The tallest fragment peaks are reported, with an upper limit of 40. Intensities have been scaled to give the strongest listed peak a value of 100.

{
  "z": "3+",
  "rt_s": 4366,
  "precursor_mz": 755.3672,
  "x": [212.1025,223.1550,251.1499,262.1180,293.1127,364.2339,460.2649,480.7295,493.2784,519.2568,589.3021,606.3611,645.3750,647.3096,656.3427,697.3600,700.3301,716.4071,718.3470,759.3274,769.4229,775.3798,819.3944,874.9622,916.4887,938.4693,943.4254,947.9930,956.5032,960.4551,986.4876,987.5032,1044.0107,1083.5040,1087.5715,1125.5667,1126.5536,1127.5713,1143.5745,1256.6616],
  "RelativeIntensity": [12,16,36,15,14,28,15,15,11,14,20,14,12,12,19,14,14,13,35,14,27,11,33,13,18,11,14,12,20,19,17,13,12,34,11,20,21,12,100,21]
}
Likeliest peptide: SMEAEM[+15.9949]IQLQEELAAAERAK [0.45]; else SM[+15.9949]EAEMIQLQEELAAAERAK [0.10]
Same sequence; the site is what is uncertain.
Precursor neutral mass: 2263.080 Da
Annotated peaks under the best match: 645.3750 y6, 716.4071 y7, 1087.5715 y10, 656.3427 y12-NH3^2

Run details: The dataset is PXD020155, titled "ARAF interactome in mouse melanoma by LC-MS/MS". Species sampled: Mus musculus. Sample conditions: strain: NRAS-mutated mouse melanoma cells; material: cultured melanoma cells; medium: HAM F-12 with 10% fetal bovine serum; extract: anti-ARAF immunoprecipitation, on-bead tryptic digest. The proteins underwent trypsin digestion. Peptides were fragmented with HCD and the spectra were recorded on Q Exactive HF-X.